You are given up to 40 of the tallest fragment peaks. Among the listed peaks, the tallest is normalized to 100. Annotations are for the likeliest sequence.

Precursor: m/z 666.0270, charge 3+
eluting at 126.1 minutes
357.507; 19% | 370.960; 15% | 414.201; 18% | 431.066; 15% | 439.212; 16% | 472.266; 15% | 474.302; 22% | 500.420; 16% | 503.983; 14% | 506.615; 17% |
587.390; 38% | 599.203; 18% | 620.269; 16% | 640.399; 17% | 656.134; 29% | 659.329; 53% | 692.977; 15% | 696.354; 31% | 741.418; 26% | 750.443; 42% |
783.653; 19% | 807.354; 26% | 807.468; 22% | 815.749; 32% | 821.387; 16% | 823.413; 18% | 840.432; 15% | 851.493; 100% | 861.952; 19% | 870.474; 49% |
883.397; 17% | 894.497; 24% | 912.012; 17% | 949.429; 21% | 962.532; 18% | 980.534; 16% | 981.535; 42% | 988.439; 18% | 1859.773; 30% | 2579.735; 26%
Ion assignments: y4 474.302, y5 587.390, b6 659.329, b12-18(2+) 696.354, y6 750.443, y7 851.493, y8-18 962.532, y8 980.534
Assignment: SSKNLEPLFETYLSVLR (90%)
Mods: none | Calculated mass: 1995.0677 Da | Backbone bonds with an ion: 6 of 16 | Precursor neutral mass: 1995.059 Da | Order not fixed by the main ion series: S1-E6, P7-F9, S14-R17

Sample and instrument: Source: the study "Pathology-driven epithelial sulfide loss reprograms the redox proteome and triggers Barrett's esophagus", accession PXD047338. The sample under study is from Homo sapiens. Sample details: material: esophageal biopsy. For digestion, trypsin was used. The mass spectrometer used for acquisition was timsTOF Pro 2.